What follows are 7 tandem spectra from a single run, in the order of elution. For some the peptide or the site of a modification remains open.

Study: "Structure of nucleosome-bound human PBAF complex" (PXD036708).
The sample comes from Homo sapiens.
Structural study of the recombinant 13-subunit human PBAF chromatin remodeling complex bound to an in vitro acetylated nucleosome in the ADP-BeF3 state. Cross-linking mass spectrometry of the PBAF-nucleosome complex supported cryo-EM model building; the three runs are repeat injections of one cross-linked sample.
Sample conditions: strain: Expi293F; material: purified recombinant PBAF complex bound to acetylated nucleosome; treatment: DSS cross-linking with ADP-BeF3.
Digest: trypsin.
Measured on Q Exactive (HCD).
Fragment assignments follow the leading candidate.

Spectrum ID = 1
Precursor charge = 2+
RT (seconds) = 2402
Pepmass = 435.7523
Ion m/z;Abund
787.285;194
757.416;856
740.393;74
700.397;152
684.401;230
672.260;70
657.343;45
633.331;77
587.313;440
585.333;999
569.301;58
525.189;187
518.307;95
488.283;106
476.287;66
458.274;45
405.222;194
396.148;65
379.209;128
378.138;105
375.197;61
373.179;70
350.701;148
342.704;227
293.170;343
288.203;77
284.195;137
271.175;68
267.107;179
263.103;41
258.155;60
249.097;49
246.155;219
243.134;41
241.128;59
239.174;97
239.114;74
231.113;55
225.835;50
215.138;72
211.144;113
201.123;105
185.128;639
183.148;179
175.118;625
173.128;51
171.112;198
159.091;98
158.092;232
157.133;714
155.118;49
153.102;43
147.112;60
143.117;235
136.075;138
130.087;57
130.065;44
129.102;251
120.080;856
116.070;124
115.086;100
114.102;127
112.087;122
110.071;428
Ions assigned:
| m/z | ion |
|---|---|
| 175.118 | y1 +R |
| 288.203 | y2 +L |
| 458.274 | y4 +T(-h2o)S |
| 587.313 | y5 +E |
| 700.397 | y6 +L |
| 350.701 | y6++ |
| 757.416 | y7 +G |
| 379.209 | y7++ |
| 171.112 | b2 +IG |
| 284.195 | b3 +L |
| 158.092 | y1-NH3 |
| 271.175 | y2-NH3 |
| 569.301 | y5-H2O |
| 740.393 | y7-NH3 |
| 153.102 | b2-H2O |
| 143.117 | a2 |
| 112.087 | imm R-NH3 |
Possible peptides:
  IGLET(-h2o)SLR (35%)
  IGLETS(-h2o)LR (30%)
  IGLE(-h2o)TSLR (20%)
Too few site-determining ions to place the modification firmly.

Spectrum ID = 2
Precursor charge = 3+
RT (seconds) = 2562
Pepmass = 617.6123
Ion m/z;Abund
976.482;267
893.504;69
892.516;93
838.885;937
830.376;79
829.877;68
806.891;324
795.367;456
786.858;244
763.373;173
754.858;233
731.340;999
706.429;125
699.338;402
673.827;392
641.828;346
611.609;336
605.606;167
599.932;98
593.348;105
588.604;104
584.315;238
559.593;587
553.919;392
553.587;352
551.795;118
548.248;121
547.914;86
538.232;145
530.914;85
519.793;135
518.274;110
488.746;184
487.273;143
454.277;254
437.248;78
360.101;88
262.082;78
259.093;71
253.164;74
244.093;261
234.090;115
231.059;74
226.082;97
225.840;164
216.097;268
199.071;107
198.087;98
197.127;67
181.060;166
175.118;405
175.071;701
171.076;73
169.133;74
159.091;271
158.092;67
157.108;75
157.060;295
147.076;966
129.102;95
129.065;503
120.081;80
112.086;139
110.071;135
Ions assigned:
| m/z | ion |
|---|---|
| 175.118 | y1 +R |
| 518.274 | y4 +PVM(ox) |
| 487.273 | y7++ +WLR |
| 551.795 | y8++ +E |
| 673.827 | y10++ +DE |
| 731.340 | y11++ +D |
| 795.367 | y12++ +Q |
| 838.885 | y13++ +S |
| 559.593 | y13+++ |
| 588.604 | y14+++ +S |
| 175.071 | b2 +SS |
| 157.108 | y1-H2O |
| 158.092 | y1-NH3 |
| 454.277 | y4-CH4SO |
| 519.793 | y8-CH4SO++ |
| 641.828 | y10-CH4SO++ |
| 699.338 | y11-CH4SO++ |
| 763.373 | y12-CH4SO++ |
| 786.858 | y12-NH3++ |
| 806.891 | y13-CH4SO++ |
| 829.877 | y13-H2O++ |
| 830.376 | y13-NH3++ |
| 157.060 | b2-H2O |
| 244.093 | b3-H2O |
| 147.076 | a2 |
| 611.609 | prec-H2O+++ |
| 169.133 | PV-CO internal |
| 197.127 | PV internal |
| 198.087 | SQ-H2O internal |
| 216.097 | SQ internal |
| 231.059 | DD internal |
| 259.093 | EE internal |
| 360.101 | DDE internal |
| 112.086 | imm R-NH3 |
| 159.091 | imm W |
Possible peptides:
  SSSQDDEEWLRPVM(ox)R (98%)

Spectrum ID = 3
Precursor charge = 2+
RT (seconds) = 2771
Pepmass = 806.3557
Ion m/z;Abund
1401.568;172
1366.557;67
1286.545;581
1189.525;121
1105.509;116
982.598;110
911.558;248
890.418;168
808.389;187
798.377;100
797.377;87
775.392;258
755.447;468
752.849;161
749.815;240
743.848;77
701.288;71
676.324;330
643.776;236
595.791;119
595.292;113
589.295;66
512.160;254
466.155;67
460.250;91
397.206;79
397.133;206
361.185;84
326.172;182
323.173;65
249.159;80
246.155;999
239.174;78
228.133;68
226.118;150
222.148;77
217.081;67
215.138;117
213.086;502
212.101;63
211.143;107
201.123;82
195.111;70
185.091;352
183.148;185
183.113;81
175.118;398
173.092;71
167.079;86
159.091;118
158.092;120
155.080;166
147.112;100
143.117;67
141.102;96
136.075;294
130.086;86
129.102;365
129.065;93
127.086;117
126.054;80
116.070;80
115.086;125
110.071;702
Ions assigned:
| m/z | ion |
|---|---|
| 175.118 | y1 +R |
| 246.155 | y2 +A |
| 361.185 | y3 +D |
| 460.250 | y4 +V |
| 589.295 | y5 +E |
| 676.324 | y6 +S |
| 775.392 | y7 +V |
| 890.418 | y8 +D |
| 1286.545 | y12 |
| 643.776 | y12++ |
| 1401.568 | y13 +D |
| 701.288 | y13++ |
| 749.815 | y14++ +P |
| 211.143 | b2 +IP |
| 326.172 | b3 +D |
| 1366.557 | b13 |
| 158.092 | y1-NH3 |
| 183.148 | a2 |
| 397.133 | PDSD(-h2o) internal |
| 512.160 | PDSD(-h2o)D internal |
Possible peptides:
  IPDPDSD(-h2o)DVSEVDAR (30%)
  IPDPD(-h2o)SDDVSEVDAR (30%)
  IPDPDS(-h2o)DDVSEVDAR (25%)
Too few site-determining ions to place the modification firmly.

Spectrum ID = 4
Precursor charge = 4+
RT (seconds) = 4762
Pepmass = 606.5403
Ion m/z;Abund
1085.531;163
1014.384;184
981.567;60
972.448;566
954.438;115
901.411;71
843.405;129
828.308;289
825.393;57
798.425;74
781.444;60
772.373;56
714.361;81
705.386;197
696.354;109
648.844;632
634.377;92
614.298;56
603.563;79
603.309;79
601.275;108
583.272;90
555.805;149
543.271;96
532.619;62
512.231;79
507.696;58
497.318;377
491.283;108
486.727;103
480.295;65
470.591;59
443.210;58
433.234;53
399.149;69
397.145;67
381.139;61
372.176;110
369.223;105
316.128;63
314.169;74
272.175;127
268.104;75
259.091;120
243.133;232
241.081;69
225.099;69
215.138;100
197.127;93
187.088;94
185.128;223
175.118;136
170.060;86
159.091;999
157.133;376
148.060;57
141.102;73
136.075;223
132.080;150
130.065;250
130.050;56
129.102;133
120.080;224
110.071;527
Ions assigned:
| m/z | ion |
|---|---|
| 497.318 | y4 |
| 634.377 | y5 +H |
| 781.444 | y6 +F |
| 981.567 | y8 +SL |
| 491.283 | y8++ |
| 555.805 | y9++ +E |
| 648.844 | y10++ +W |
| 705.386 | y11++ +I |
| 470.591 | y11+++ |
| 798.425 | y12++ +W |
| 532.619 | y12+++ |
| 268.104 | b2 +(carb)-SH |
| 397.145 | b3 +E |
| 828.308 | b8 |
| 1014.384 | b9 +W |
| 507.696 | b9++ |
| 129.102 | y1-H2O |
| 480.295 | y4-NH3 |
| 316.128 | EW internal |
| 110.071 | imm H |
| 120.080 | imm F |
| 159.091 | imm W |
Possible peptides:
  (carb)-SHEGTSGEWIWESLFHPPRK (75%)

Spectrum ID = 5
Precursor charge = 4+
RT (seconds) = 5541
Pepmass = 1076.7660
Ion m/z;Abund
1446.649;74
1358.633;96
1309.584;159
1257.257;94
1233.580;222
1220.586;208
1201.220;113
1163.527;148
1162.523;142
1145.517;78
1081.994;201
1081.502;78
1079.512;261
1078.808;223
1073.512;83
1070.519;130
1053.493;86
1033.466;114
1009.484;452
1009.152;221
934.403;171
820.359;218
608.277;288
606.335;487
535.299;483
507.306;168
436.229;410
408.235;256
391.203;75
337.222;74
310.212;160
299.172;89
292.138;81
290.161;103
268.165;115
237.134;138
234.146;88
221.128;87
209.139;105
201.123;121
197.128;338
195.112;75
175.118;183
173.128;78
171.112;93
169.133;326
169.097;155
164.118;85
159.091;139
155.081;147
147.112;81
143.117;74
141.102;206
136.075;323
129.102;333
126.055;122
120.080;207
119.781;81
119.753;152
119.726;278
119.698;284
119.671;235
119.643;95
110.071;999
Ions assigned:
| m/z | ion |
|---|---|
| 175.118 | y1 +R |
| 608.277 | y5 |
| 820.359 | y7 +PD |
| 934.403 | y8 +N |
| 1033.466 | y9 +V |
| 1162.523 | y10 +E |
| 1309.584 | y11 +F |
| 1446.649 | y12 +H |
| 1145.517 | y19++ |
| 1201.220 | y31+++ |
| 1233.580 | y32+++ +P |
| 1257.257 | y33+++ +A |
| 171.112 | b2 +VA |
| 299.172 | b3 +Q |
| 436.229 | b4 +H |
| 535.299 | b5 +V |
| 606.335 | b6 +A |
| 143.117 | a2 |
| 408.235 | a4 |
| 507.306 | a5 |
| 141.102 | AP-CO internal |
| 155.081 | PG internal |
| 169.097 | AP internal |
| 195.112 | PP internal |
| 209.139 | HV-CO internal |
| 237.134 | HV internal |
| 268.165 | VAP internal |
| 110.071 | imm H |
| 120.080 | imm F |
| 159.091 | imm W |
| 1163.527 | y10 13C |
Possible peptides:
  VAQHVAPPPGIVEIDSEKFAC(cam)QWLNAHFEVNPDC(cam)SVSR (90%)

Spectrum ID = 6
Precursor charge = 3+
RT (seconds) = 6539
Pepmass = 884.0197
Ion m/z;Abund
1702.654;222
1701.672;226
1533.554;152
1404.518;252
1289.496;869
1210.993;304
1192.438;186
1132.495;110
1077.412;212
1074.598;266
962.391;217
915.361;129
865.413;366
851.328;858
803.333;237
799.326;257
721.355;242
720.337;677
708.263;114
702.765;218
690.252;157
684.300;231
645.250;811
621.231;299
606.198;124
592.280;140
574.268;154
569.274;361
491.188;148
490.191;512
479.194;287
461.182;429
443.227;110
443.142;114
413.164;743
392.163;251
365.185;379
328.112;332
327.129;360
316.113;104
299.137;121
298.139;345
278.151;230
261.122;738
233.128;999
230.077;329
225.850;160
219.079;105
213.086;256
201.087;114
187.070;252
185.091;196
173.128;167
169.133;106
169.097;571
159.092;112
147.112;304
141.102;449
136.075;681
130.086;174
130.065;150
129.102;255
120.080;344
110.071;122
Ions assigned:
| m/z | ion |
|---|---|
| 147.112 | y1 +K |
| 278.151 | y2 +M |
| 365.185 | y3 +S |
| 569.274 | y5 +GF |
| 684.300 | y6 +D |
| 799.326 | y7 +D |
| 962.391 | y8 +Y |
| 1077.412 | y9 +D |
| 1192.438 | y10 +D |
| 1289.496 | y11 +P |
| 645.250 | y11++ |
| 1404.518 | y12 +D |
| 702.765 | y12++ |
| 1533.554 | y13 +E |
| 1701.672 | y15 +PA |
| 851.328 | y15++ |
| 915.361 | y16++ +Q |
| 1210.993 | y21++ |
| 230.077 | b2 +(carb)-GE |
| 327.129 | b3 +P |
| 490.191 | b4 +Y |
| 621.231 | b5 +M |
| 708.263 | b6 +S |
| 129.102 | y1-H2O |
| 130.086 | y1-NH3 |
| 261.122 | y2-NH3 |
| 690.252 | b6-H2O |
| 803.333 | b7-H2O |
| 299.137 | a3 |
| 141.102 | PA-CO internal |
| 169.097 | PA internal |
| 185.091 | DP-CO internal |
| 201.087 | AE internal |
| 213.086 | DP internal |
| 219.079 | MS internal |
| 298.139 | PAE internal |
| 316.113 | AED internal |
| 328.112 | DPD internal |
| 392.163 | PYM internal |
| 413.164 | PAED internal |
| 443.142 | DPDD internal |
| 479.194 | PYMS internal |
| 592.280 | PYMSI internal |
| 606.198 | PDDYD internal |
| 720.337 | PYMSIQ internal |
| 120.080 | imm F |
| 136.075 | imm Y |
Possible peptides:
  (carb)-GEPYMSIQPAEDPDDYDDGFSMK (85%)

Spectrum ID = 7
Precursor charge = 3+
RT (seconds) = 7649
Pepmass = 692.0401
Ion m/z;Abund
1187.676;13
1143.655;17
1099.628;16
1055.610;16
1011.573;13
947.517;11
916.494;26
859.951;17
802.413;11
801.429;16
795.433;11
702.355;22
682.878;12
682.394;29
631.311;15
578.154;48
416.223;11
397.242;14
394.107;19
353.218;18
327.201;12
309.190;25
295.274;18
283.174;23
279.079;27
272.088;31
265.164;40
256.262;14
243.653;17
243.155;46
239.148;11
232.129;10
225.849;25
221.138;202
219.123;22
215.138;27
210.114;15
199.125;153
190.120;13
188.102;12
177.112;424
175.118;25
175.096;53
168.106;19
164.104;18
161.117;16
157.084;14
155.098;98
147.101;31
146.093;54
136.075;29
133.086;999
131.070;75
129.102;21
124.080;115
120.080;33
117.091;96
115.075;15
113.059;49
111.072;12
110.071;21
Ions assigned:
| m/z | ion |
|---|---|
| 175.118 | y1 +R |
| 416.223 | y4 +PSG |
| 631.311 | y6 +TN |
| 702.355 | y7 +A |
| 795.433 | y15++ |
| 859.951 | y16++ +E |
| 916.494 | y17++ +L |
| 215.138 | a2 |
Possible peptides:
  EILEQLLEAIVVATNPSGR + a sodium ion in place of a proton (+21.982 Da) (site open) (40%)